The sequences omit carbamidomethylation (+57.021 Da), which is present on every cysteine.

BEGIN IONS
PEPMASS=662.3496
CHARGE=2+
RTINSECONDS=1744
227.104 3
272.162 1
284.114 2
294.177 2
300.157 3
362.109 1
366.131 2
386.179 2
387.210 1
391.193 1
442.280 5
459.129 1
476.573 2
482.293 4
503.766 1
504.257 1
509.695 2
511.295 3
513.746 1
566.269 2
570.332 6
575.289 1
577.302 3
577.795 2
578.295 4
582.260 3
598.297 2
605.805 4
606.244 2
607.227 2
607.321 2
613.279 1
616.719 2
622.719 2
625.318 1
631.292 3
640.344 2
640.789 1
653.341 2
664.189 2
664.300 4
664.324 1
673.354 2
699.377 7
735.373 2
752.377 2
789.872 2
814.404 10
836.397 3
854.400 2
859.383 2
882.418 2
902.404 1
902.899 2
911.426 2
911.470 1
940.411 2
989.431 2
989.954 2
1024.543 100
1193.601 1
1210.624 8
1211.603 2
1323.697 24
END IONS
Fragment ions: y4 at 442.280; y5 at 570.332; y6 at 699.377; y7 at 814.404; y9 at 1024.543; y10^2 at 577.302; y11^2 at 605.805; b3 at 300.157; b6 at 625.318; b8 at 882.418; y9-H2O^2 at 503.766; y9-NH3^2 at 504.257; a3 at 272.162; prec-H2O^2 at 653.341; prec at 1323.697; EP internal at 227.104
Candidate sequences: {"IGEPIDEQGPIR": 0.99}
Mods: none
Formula: C57H94N16O20
Explained intensity: 64%
Bond coverage: 7 of 11
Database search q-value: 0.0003
Protein match: ATP synthase subunit beta (atpD, Q9A2V9)
Precursor neutral mass: 1322.685 Da
Cleavage: one end was not made by the enzyme
Order not shown by the fragments: P4-I5, G9-R12

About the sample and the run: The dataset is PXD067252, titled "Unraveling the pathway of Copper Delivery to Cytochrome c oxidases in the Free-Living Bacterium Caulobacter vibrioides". The sample material stems from Caulobacter vibrioides NA1000. Recorded for this sample: strain: NA1000; material: whole cells. Digestion was done with trypsin. Data were collected on timsTOF Pro.